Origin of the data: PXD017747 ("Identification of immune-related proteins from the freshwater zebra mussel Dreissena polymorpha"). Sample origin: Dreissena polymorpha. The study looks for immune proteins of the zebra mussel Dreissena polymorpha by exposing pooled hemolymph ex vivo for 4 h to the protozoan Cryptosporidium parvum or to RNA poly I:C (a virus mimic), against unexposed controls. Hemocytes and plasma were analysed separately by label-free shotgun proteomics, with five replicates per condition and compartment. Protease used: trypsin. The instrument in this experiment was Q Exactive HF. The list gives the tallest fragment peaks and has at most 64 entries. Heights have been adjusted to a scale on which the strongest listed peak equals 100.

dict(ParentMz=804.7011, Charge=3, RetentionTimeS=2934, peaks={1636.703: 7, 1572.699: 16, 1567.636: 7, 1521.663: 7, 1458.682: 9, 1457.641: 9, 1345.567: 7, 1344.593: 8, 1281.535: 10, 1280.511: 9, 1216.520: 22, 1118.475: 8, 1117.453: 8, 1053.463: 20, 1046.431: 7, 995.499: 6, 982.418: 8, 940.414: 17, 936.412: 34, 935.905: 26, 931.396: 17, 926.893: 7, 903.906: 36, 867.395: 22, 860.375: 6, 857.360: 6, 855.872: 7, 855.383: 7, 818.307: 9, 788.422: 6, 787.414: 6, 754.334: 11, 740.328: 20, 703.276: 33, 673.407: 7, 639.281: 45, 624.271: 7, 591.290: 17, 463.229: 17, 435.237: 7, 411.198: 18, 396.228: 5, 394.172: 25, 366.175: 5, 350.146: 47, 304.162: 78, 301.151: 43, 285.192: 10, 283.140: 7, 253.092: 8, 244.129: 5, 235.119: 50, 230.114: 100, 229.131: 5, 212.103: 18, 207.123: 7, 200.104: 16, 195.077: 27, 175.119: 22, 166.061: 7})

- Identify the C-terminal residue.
  R (arginine).

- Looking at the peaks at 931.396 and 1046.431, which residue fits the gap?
  The peaks are 115.035 apart, matching aspartate (D) with residue mass 115.027.

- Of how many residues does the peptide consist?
  The peptide has 21 residues.

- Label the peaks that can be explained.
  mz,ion
175.12,y(1) +R
304.16,y(2) +E
703.28,y(5) +HM[Oxidation]D
818.31,y(6) +D
931.40,y(7) +I
1046.43,y(8) +D
1117.45,y(9) +A
1280.51,y(10) +Y
1521.66,y(12) +IQ
1636.70,y(13) +D
935.91,y(15)²⁺ +PH
230.11,b(2) +TQ
301.15,b(3) +A
639.28,y(5)-CH4SO
867.40,y(7)-CH4SO
982.42,y(8)-CH4SO
1053.46,y(9)-CH4SO
1216.52,y(10)-CH4SO
1572.70,y(13)-CH4SO
903.91,y(15)-CH4SO²⁺
926.89,y(15)-H2O²⁺
212.10,b(2)-H2O
283.14,b(3)-H2O
411.20,b(5)-H2O
200.10,AAG internal
350.15,PHD internal
366.18,HDI internal
463.23,IPHD internal
591.29,PHDIQ internal
936.41,y(15)²⁺ 13C

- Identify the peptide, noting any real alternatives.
  TQAAGIPHDIQYADIDHM[Oxidation]DER
Conf.: confident
Not ruled out: none close

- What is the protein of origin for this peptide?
  Maltase (DPMN_083432, A0A9D3Y8W0), residues 2248 to 2268.